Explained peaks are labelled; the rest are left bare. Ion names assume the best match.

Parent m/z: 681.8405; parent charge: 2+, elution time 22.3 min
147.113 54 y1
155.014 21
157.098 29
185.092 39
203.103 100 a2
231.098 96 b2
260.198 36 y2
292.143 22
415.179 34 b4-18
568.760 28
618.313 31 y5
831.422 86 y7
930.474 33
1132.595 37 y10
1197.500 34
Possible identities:
* TETTVNVDENIK, high
Molecular formula: C56H95N15O24; Calculated mass: 1361.6674 Da; Error: -0.7 ppm; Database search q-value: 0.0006; Neutral mass: 1361.666 Da

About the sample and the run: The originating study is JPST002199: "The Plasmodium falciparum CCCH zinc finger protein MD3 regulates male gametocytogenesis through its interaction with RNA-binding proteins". Sample details: organism: Plasmodium falciparum. Proteolysis was carried out with trypsin. Fragmentation = HCD.